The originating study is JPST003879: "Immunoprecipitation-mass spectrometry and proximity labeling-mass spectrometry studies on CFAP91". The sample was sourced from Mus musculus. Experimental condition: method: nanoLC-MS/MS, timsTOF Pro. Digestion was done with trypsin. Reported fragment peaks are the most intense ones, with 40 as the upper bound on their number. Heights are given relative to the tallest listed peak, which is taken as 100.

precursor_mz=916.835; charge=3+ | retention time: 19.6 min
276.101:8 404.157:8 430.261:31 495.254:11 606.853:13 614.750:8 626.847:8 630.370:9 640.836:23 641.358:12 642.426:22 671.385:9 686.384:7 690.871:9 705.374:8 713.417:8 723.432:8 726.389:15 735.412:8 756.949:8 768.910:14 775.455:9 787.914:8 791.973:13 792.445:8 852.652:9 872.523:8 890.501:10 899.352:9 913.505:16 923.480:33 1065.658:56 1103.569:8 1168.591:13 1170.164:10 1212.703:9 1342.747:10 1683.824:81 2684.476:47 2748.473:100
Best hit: FFDRPFLPFLQQM[Oxidation]PLNVVLSPVK
Estimated probability: 90%
Bonds covered: 8 of 22
Protein: Cilia- and flagella-associated protein 91 (Cfap91, Q8BRC6)
Taxon: Mus musculus
Measured neutral mass: 2747.483 Da
Order taken from the database: F1-D3, R4-L7, P8-L10, P14-V17, S20-K23
Peak labels: {"y4": 430.261, "y6": 642.426, "y10": 1065.658, "y11": 1212.703, "y11(2+)": 606.853, "y16(2+)": 913.505, "y20(2+)": 1170.164, "b7": 923.480, "b10(2+)": 640.836, "b12(2+)": 768.910, "b13": 1683.824, "b18(2+)": 1103.569, "y13-17(2+)": 726.389, "p": 2748.473, "int. QM[Oxidation]": 276.101, "int. QQM[Oxidation]": 404.157}